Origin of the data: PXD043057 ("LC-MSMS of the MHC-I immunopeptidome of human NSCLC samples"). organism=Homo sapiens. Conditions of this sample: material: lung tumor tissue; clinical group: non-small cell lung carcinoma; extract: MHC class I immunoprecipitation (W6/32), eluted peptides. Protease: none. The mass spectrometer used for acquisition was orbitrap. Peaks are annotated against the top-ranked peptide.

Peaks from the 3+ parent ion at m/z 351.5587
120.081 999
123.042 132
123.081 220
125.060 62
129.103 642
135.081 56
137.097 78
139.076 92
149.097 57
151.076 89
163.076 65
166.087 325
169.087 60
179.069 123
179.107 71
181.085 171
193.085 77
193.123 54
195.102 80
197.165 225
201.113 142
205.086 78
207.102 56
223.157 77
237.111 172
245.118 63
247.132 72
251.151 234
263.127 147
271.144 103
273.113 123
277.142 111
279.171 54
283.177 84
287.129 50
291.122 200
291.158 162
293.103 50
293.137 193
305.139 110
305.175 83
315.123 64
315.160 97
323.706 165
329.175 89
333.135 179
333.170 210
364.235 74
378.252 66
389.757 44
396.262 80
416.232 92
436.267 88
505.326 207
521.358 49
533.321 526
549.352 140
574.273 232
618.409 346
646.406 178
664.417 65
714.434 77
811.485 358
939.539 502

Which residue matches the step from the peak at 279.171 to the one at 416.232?
Measured gap 137.061 versus residue mass 137.059: a match to histidine (H).

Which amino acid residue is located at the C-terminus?
Phenylalanine, written F.

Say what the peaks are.
166.09,y1 +F
279.17,y2 +L
416.23,y3 +H
714.43,y6 +GKI
811.49,y7 +P
396.26,b4
378.25,b4-H2O
283.18,internal-PGK
364.24,internal-IHL
436.27,internal-GKIH
533.32,internal-PGKIH
646.41,internal-PGKIHL
120.08,F immonium

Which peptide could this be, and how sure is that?
KLPGKIHLF
How sure: almost certain

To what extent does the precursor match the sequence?
The theoretical m/z is 351.5587, which gives an error of 0.0 ppm.